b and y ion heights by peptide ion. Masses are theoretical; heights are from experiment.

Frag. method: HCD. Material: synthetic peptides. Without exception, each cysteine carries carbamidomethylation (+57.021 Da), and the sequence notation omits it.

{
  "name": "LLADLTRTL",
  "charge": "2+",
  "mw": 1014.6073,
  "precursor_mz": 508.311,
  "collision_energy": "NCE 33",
  "mz": [132.102,227.175,233.150,298.213,302.195,389.251,392.240,395.227,413.239,442.764,451.769,490.298,526.324,603.382,718.409,783.472,789.446,884.520,902.531],
  "intensity": [0.4,25.9,1.2,2.0,0.4,2.9,0.1,0.2,2.4,0.2,0.2,12.8,0.1,27.0,27.9,0.8,100.0,0.5,13.9],
  "annotation": ["y1","b2","y2","b3","y5++","y3","b7++","y7++","b4","b8++","y8++","y4","b5","y5","y6","b7","y7","b8","y8"]
}

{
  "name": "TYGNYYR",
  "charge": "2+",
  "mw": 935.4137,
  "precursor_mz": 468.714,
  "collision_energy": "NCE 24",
  "mz": [175.119,265.118,308.148,322.140,336.659,338.182,418.190,436.183,501.246,599.246,615.289,672.310,835.373],
  "intensity": [2.0,15.3,0.1,1.8,0.1,2.5,6.3,0.6,3.9,0.3,6.4,100.0,7.3],
  "annotation": ["y1","b2","y4++","b3","y5++","y2","y6++","b4","y3","b5","y4","y5","y6"]
}

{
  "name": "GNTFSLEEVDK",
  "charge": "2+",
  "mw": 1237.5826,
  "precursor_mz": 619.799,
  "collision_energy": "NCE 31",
  "mz": [147.113,172.072,262.140,273.119,361.208,420.188,483.743,490.251,619.293,620.304,732.377,819.409,966.478,1067.526],
  "intensity": [9.3,32.0,24.9,25.0,17.7,2.3,1.2,16.8,32.0,5.7,30.1,100.0,45.0,18.0],
  "annotation": ["y1","b2","y2","b3","y3","b4","y8++","y4","y5","b6","y6","y7","y8","y9"]
}

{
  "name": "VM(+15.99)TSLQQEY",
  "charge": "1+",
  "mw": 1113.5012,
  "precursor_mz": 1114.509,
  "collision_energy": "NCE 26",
  "mz": [182.081,247.111,311.124,348.159,435.191,439.182,548.275,567.241,676.333,680.325,767.357,804.392,868.405,933.435,1015.440],
  "intensity": [10.3,30.8,10.9,30.6,40.4,32.9,57.4,66.4,100.0,27.2,11.7,89.2,32.9,96.0,9.5],
  "annotation": ["y1","b2","y2","b3","b4","y3","b5","y4","b6","y5","y6","b7","y7","b8","y8"]
}

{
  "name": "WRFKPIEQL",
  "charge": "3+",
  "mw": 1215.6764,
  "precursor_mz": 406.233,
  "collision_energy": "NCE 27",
  "mz": [132.102,260.160,309.679,343.188,358.206,389.203,414.748,479.269,490.256,543.298,618.351,828.488,957.531],
  "intensity": [49.6,2.5,2.0,12.5,14.2,2.7,100.0,63.2,7.5,43.5,28.5,6.0,2.3],
  "annotation": ["y1","y2","b4++","b2","b5++","y3","b6++","b7++","b3","b8++","b4","b6","b7"]
}

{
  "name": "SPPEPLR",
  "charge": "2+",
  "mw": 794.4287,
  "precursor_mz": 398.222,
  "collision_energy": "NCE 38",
  "mz": [175.119,185.092,282.145,288.203,306.179,354.706,385.256,514.298,611.351,708.404],
  "intensity": [28.2,13.0,0.6,1.5,7.7,6.0,59.7,8.8,100.0,0.7],
  "annotation": ["y1","b2","b3","y2","y5++","y6++","y3","y4","y5","y6"]
}

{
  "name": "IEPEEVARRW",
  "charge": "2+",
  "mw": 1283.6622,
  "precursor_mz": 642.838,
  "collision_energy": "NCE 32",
  "mz": [243.134,344.206,408.727,521.775,540.793,586.296,687.405,1042.543],
  "intensity": [10.2,3.9,10.3,100.0,6.2,6.8,2.2,6.0],
  "annotation": ["b2","y5++","y6++","y8++","b9++","y9++","y5","y8"]
}

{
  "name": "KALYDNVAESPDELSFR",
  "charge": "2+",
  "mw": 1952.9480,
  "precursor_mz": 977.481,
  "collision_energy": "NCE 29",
  "mz": [175.119,313.223,409.219,476.287,522.303,591.314,651.346,766.373,804.425,863.426,875.462,950.458,1004.505,1079.500,1091.537,1150.537,1249.606,1303.616,1363.649,1478.676],
  "intensity": [25.7,24.8,7.8,20.7,20.5,37.3,100.0,35.8,38.3,78.2,21.8,53.5,17.7,37.4,18.7,95.4,14.9,8.1,18.6,11.8],
  "annotation": ["y1","b3","y3","b4","y4","b5","y5","y6","b7","y7","b8","y8","b9","y9","b10","y10","y11","b12","y12","y13"]
}

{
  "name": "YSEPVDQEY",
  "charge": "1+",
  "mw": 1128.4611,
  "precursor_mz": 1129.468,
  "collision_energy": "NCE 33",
  "mz": [182.081,251.103,311.124,380.145,439.182,477.198,554.209,576.266,653.278,691.293,750.330,819.352,879.373,948.395],
  "intensity": [26.8,22.4,12.6,15.5,9.2,18.8,8.7,11.6,3.1,8.8,100.0,6.9,3.8,5.8],
  "annotation": ["y1","b2","y2","b3","y3","b4","y4","b5","y5","b6","y6","b7","y7","b8"]
}

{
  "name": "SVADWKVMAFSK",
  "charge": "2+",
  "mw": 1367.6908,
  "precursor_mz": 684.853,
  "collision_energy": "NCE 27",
  "mz": [147.113,187.108,234.145,258.145,373.172,498.770,556.284,583.291,591.802,682.359,786.414,810.454,917.455,988.492,996.534,1111.560,1182.598],
  "intensity": [98.8,72.7,60.8,35.7,19.8,25.5,38.5,29.8,100.0,47.3,32.4,54.8,20.5,19.2,34.7,45.2,72.7],
  "annotation": ["y1","b2","y2","b3","b4","y8++","y9++","y5","y10++","y6","b7","y7","b8","b9","y8","y9","y10"]
}

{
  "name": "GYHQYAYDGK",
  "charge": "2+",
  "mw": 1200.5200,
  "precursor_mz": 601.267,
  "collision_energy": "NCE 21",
  "mz": [147.113,204.134,221.092,319.161,358.151,482.225,486.210,491.225,553.262,572.757,649.273,716.325,720.310,844.384,883.373,981.442,998.400,1055.422],
  "intensity": [2.4,41.6,1.8,7.0,23.3,5.9,14.1,100.0,7.2,3.7,8.8,19.9,7.6,24.7,5.3,5.1,33.6,3.4],
  "annotation": ["y1","y2","b2","y3","b3","y4","b4","y8++","y5","y9++","b5","y6","b6","y7","b7","y8","b8","b9"]
}